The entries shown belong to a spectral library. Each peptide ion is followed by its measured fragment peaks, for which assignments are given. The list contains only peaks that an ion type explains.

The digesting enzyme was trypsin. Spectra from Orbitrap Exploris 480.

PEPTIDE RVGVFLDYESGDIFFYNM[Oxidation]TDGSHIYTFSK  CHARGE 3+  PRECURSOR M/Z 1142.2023
<peaks>
1) 1745.847	1124 [b15]
2) 1717.852	570 [a15]
3) 1679.746	963 [y14]
4) 1615.737	896 [y14-CH4SO]
5) 1598.779	2852 [b14]
6) 1570.780	616 [a14]
7) 1516.668	1317 [y13]
8) 1451.712	3359 [b13]
9) 1402.637	789 [y12]
10) 1338.629	9028 [b12]
11) 1255.590	2078 [y11]
12) 1223.611	595 [b11]
13) 1166.573	603 [b10]
14) 1154.545	1447 [y10]
15) 1136.520	650 [parent-NH3+++]
16) 1079.550	2434 [b9]
17) 1039.518	1968 [y9]
18) 982.504	492 [y8]
19) 950.507	1594 [b8]
20) 913.904	574 [y15++]
21) 895.467	1039 [y7]
22) 840.372	900 [y14++]
23) 808.371	634 [y14-CH4SO++]
24) 799.893	900 [b14++]
25) 787.444	4321 [b7]
26) 758.839	782 [y13++]
27) 758.412	1364 [y6]
28) 726.359	1035 [b13++]
29) 672.419	1537 [b6]
30) 669.818	3113 [b12++]
31) 645.322	3367 [y5]
32) 559.336	728 [b5]
33) 540.280	598 [b9++]
34) 520.263	627 [y9++]
35) 482.259	2338 [y4]
36) 412.266	967 [b4]
37) 381.212	1801 [y3]
38) 295.143	616 [internal-FF]
39) 278.113	534 [internal-YN]
40) 267.149	819 [internal-FF-CO]
41) 262.085	507 [internal-NM[Oxidation]]
42) 260.087	1295 [internal-SGD]
43) 234.144	2812 [y2]
44) 216.134	506 [y2-H2O]
45) 147.113	1242 [y1]
46) 136.075	3611 [imm. Y]
47) 130.086	698 [y1-NH3]
48) 129.102	1759 [y1-H2O]
49) 120.080	10000 [b2-NH3++]
50) 110.071	944 [imm. H]
51) 102.054	590 [imm. E]
</peaks>
Assignment confidence: almost certain, 99%

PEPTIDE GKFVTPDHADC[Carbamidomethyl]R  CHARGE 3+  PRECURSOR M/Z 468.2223
<peaks>
1) 971.399	2796 [y8]
2) 870.350	8356 [y7]
3) 853.326	475 [y7-NH3]
4) 852.341	486 [y7-H2O]
5) 773.298	2160 [y6]
6) 658.268	5401 [y5]
7) 609.275	999 [y10++]
8) 600.265	578 [y10-H2O++]
9) 536.210	1510 [internal-PDHAD]
10) 535.739	740 [y9++]
11) 526.734	727 [y9-H2O++]
12) 521.213	3876 [y4]
13) 486.202	5512 [y8++]
14) 477.198	646 [y8-H2O++]
15) 450.174	1415 [y3]
16) 435.678	8372 [y7++]
17) 426.674	1887 [y7-H2O++]
18) 387.152	1539 [y6++]
19) 350.145	596 [internal-PDH]
20) 348.189	1265 [internal-FVT]
21) 335.149	10000 [y2]
22) 333.192	1868 [b3]
23) 329.639	4075 [y5++]
24) 324.131	688 [internal-DHA]
25) 318.122	392 [y2-NH3]
26) 315.181	1398 [b3-H2O]
27) 314.133	616 [internal-TPD]
28) 247.144	4925 [internal-FV]
29) 219.149	7272 [internal-FV-CO]
30) 213.086	716 [internal-PD]
31) 201.122	1365 [internal-VT]
32) 199.107	492 [internal-TP]
33) 186.123	7391 [b2]
34) 175.119	1578 [y1]
35) 173.128	1466 [internal-VT-CO]
36) 171.112	581 [internal-TP-CO]
37) 169.097	2071 [b2-NH3]
38) 168.113	492 [b2-H2O]
39) 120.080	5187 [imm. F]
40) 112.087	451 [imm. R-NH3]
41) 110.071	5413 [imm. H]
</peaks>
Assignment confidence: almost certain, 99%